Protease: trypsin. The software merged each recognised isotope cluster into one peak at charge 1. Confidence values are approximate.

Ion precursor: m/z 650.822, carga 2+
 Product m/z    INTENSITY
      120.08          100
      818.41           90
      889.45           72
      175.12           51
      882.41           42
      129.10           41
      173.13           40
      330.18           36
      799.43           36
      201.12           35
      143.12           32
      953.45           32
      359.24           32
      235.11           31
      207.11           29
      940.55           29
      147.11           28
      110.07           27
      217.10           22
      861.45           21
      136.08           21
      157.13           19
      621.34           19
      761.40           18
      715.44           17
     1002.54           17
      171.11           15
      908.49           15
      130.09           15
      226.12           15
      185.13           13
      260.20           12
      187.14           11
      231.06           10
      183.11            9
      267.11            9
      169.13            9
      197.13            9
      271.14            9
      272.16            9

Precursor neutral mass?
The value is 1299.629 Da, the product of (m/z − 1.00728) and 2.

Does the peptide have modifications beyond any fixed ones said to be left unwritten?
Yes. Modification entry: oxidation on M7.

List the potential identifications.
FSLAGGM[Oxidation]FDAIR (confidence 0.99)

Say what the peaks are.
[(120.08, "imm. F"), (818.41, "y8-CH4SO"), (889.45, "y9-CH4SO"), (175.12, "y1"), (882.41, "y8"), (330.18, "b3-H2O"), (953.45, "y9"), (359.24, "y3"), (235.11, "b2"), (207.11, "a2"), (217.10, "b2-H2O"), (621.34, "y5"), (761.40, "y7-CH4SO"), (1002.54, "y10-CH4SO"), (272.16, "internal SLA")]

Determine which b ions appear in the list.
b2.

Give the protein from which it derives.
Mediator of RNA polymerase II transcription subunit 12 isoform X1 (LOC118262500, A0A9R0DTY0, Spodoptera frugiperda), residues 1770 to 1781; number of other genes with the same peptide: 2.

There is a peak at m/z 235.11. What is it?
m/z 235.11 represents b2, namely the first 2 residues (FS), charge 1+.

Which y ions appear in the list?
y1, y3, y5, y8 and y9.